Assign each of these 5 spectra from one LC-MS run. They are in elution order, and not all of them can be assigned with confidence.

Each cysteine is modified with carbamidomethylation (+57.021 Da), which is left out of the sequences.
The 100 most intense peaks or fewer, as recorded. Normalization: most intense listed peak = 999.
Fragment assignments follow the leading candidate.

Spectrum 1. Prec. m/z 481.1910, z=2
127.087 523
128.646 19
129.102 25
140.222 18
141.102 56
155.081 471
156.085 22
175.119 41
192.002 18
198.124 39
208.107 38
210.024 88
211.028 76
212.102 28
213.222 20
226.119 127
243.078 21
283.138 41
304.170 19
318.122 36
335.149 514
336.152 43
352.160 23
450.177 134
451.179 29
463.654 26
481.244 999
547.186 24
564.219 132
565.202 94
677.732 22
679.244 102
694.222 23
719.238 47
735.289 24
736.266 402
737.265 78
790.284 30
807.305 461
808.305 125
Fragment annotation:
  175.119 y1
  335.149 y2
  450.177 y3
  565.202 y4
  679.244 y5
  736.266 y6
  807.305 y7
  155.081 b2
  226.119 b3
  283.138 b4
  318.122 y2-NH3
  719.238 y6-NH3
  790.284 y7-NH3
  208.107 b3-H2O
  127.087 a2
  198.124 a3
  156.085 b2 iso1
  336.152 y2 iso1
  451.179 y3 iso1
  737.265 y6 iso1
  808.305 y7 iso1
Possible identities:
1. GPAGNN[+0.9840]DCR - tentative
2. GPAGN[+0.9840]NDCR - tentative
Localization is not certain.
Source protein: Serine/arginine-rich splicing factor 1 (SRSF1, Q07955)

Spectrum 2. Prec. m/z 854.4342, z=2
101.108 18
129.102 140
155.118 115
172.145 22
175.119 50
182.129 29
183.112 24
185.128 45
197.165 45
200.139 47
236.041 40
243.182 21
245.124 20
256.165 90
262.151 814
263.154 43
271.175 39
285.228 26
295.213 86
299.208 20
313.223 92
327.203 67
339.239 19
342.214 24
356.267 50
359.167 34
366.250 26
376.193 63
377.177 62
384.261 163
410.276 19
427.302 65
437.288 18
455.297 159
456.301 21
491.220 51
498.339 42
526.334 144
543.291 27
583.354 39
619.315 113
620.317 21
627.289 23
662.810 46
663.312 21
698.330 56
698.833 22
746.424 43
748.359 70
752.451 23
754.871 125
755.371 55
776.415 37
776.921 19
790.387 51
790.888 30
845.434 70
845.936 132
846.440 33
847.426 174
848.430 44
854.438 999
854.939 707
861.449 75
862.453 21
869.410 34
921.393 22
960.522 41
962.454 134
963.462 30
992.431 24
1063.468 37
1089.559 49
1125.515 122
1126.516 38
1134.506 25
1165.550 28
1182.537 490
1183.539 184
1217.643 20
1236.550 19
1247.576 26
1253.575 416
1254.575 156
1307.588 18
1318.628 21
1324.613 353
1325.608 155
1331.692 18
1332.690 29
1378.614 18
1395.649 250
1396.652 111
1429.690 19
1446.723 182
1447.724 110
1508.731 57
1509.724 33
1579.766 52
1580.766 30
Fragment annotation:
  175.119 y1
  262.151 y2
  377.177 y3
  491.220 y4
  619.315 y5
  748.359 y6
  847.426 y7
  962.454 y8
  1125.515 y9
  1182.537 y10
  1253.575 y11
  627.289 y11++
  1324.613 y12
  662.810 y12++
  1395.649 y13
  698.330 y13++
  1508.731 y14
  754.871 y14++
  1579.766 y15
  790.387 y15++
  200.139 b2
  313.223 b3
  384.261 b4
  455.297 b5
  526.334 b6
  583.354 b7
  746.424 b8
  861.449 b9
  960.522 b10
  1089.559 b11
  1217.643 b12
  1331.692 b13
  1446.723 b14
  245.124 y2-NH3
  359.167 y3-H2O
  1236.550 y11-NH3
  1307.588 y12-NH3
  1378.614 y13-NH3
  182.129 b2-H2O
  183.112 b2-NH3
  295.213 b3-H2O
  366.250 b4-H2O
  437.288 b5-H2O
  1429.690 b14-NH3
  101.108 a1
  172.145 a2
  285.228 a3
  356.267 a4
  427.302 a5
  498.339 a6
  845.434 precursor-H2O++
  854.438 precursor++
  185.128 internal AL
  256.165 internal ALA
  327.203 internal ALAA
  263.154 y2 iso1
  456.301 b5 iso1
  620.317 y5 iso1
  663.312 y12++ iso1
  698.833 y13++ iso1
  755.371 y14++ iso1
  790.888 y15++ iso1
  845.936 precursor-H2O++ iso1
  846.440 precursor-H2O++ iso2
  848.430 y7 iso1
  854.939 precursor++ iso1
  862.453 b9 iso1
  963.462 y8 iso1
  1126.516 y9 iso1
  1183.539 y10 iso1
  1254.575 y11 iso1
  1325.608 y12 iso1
  1396.652 y13 iso1
  1447.724 b14 iso1
  1509.724 y14 iso1
  1580.766 y15 iso1
Possible identities:
1. KALAAAGYDVEKNN[+0.9840]SR - firm
Backbone bonds with an ion: 15 of 15

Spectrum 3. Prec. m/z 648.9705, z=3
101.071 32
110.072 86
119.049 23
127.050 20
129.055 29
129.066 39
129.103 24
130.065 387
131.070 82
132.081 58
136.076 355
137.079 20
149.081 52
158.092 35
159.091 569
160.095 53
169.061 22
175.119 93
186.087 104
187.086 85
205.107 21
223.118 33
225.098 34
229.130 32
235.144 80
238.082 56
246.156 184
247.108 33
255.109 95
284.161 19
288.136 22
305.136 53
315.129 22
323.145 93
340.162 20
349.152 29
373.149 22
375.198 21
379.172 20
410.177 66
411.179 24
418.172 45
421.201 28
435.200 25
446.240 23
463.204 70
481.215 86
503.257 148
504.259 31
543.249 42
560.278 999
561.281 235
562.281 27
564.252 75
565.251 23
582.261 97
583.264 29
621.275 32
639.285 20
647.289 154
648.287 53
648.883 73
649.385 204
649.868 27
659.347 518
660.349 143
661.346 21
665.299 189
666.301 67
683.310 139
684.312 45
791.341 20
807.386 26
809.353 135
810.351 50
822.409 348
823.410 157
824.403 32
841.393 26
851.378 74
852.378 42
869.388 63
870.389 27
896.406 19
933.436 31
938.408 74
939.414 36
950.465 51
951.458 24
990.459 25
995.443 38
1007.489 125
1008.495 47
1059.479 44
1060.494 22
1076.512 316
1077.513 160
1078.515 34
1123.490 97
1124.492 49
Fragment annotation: no ion series assigned
Possible identities: unassigned

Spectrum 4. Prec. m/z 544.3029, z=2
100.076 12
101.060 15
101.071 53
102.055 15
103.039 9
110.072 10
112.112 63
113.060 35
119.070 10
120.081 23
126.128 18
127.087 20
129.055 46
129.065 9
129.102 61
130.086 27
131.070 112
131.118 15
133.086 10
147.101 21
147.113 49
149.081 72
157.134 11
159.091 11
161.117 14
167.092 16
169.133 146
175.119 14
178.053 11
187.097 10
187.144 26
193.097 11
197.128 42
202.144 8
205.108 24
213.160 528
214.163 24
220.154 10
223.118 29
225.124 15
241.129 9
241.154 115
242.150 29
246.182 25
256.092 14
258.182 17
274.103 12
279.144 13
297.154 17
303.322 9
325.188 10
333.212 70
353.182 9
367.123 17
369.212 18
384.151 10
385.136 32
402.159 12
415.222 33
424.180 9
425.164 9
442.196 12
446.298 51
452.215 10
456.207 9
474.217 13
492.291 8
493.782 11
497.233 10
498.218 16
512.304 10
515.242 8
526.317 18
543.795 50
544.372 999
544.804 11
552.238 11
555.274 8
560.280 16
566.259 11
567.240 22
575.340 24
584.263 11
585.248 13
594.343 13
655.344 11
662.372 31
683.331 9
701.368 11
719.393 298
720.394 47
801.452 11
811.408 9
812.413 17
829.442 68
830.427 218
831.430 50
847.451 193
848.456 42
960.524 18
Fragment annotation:
  147.113 y1
  246.182 y2
  333.212 y3
  446.298 y4
  575.340 y5
  662.372 y6
  719.393 y7
  847.451 y8
  241.154 b2
  369.212 b3
  129.102 y1-H2O
  130.086 y1-NH3
  829.442 y8-H2O
  830.427 y8-NH3
  415.222 y8-H2O++
  100.076 a1
  213.160 a2
  242.150 internal LQ
  256.092 internal GSE-H2O
  274.103 internal GSE
  402.159 internal QGSE
  101.071 Imm-Q
  102.055 Imm-E
  214.163 a2 iso1
  720.394 y7 iso1
  831.430 y8-NH3 iso1
  848.456 y8 iso1
Possible identities:
1. [+26.0157]-TLQGSELSVK - fair

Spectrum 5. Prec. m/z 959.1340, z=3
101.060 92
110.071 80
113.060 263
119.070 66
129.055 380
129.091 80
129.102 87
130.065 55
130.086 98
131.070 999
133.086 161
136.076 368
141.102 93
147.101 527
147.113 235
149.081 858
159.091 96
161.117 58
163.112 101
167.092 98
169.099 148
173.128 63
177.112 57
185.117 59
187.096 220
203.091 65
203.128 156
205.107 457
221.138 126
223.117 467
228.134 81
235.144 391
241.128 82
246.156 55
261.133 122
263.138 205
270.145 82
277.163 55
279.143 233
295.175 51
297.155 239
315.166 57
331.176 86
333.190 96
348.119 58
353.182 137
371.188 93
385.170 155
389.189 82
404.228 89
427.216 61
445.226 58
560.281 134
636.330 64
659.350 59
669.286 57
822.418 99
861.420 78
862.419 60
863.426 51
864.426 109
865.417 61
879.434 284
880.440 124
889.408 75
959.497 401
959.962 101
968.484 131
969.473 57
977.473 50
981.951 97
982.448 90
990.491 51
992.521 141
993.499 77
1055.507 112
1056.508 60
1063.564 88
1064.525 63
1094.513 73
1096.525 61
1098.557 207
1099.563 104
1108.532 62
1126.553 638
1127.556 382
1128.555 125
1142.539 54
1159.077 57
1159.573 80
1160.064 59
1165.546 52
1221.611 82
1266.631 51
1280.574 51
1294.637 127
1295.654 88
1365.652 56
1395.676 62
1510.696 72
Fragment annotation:
  147.113 y1
  333.190 y2
  404.228 y3
  822.418 y6
  879.434 y7
  992.521 y8
  1063.564 y9
  1221.611 y11
  1365.652 y13
  263.138 b2
  968.484 b8
  1055.507 b9
  1126.553 b10
  1294.637 b12
  1395.676 b13
  1510.696 b14
  129.102 y1-H2O
  130.086 y1-NH3
  861.420 y7-H2O
  1108.532 b10-H2O
  990.491 b20-NH3++
  235.144 a2
  1098.557 a10
  270.145 internal PAT
  385.170 internal PATD
  136.076 Imm-Y
  159.091 Imm-W
  862.419 y7-H2O iso1
  863.426 y7-H2O iso2
  880.440 y7 iso1
  1056.508 b9 iso1
  1099.563 a10 iso1
  1127.556 b10 iso1
  1128.555 b10 iso2
Possible identities:
1. YVLTGRYDSAPATDGSGTALGW[+31.9898]TVAWK - speculative
2. YVLTGRYDSAPATDGSGTALGWTVAW[+31.9898]K - speculative
Localization is not certain.

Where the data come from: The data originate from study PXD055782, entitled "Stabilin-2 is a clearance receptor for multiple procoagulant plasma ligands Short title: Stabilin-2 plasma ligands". Sample organism: Homo sapiens. Recorded for this sample: material: cultured cells incubated with human plasma; treatment: human plasma and biotin (TurboID proximity labeling); extract: streptavidin pull-down of biotinylated proteins. Proteins were cut into peptides with trypsin. Peptides were fragmented with HCD and the spectra were recorded on Q Exactive.